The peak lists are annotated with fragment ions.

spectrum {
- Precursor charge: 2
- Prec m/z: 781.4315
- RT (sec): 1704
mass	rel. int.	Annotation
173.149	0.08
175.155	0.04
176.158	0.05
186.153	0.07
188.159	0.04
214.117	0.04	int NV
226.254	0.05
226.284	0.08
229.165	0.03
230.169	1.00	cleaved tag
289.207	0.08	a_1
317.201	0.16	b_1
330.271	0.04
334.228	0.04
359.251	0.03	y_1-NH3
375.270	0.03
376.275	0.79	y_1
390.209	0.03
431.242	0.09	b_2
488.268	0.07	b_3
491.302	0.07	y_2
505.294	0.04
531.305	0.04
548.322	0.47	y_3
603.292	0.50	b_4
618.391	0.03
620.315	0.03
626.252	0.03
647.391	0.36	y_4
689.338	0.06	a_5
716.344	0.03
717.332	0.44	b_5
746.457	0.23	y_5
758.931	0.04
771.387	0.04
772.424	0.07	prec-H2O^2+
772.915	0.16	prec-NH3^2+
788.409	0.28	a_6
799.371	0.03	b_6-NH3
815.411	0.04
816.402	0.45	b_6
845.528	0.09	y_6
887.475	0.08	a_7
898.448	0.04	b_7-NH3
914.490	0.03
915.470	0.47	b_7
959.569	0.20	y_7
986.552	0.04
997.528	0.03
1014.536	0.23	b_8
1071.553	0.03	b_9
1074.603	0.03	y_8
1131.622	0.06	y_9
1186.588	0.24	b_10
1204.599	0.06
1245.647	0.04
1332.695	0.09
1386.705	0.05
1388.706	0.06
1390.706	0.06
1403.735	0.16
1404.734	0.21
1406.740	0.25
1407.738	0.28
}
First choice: (tmt)-SNGDNVVVGDK(tmt)
Probability: 99%
Other possibilities: none
Modifications: a TMT 6/10/11-plex tag on the N-terminus and a TMT 6/10/11-plex tag on K11
Calculated monoisotopic mass: 1560.8513 Da
Error: -1.8 ppm
Share of listed intensity explained: 75%
Bonds covered: 10 of 10
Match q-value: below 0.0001
Measured neutral mass: 1560.848 Da

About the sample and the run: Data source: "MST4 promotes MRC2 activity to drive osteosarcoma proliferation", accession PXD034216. The specimen is from Homo sapiens. Sample details: strain: SaOS-2; material: osteosarcoma cells; tmt mix: MST4 overexpression and empty vector control, three replicates each. The peptides result from digestion with trypsin. Acquisition: HCD on Orbitrap Fusion.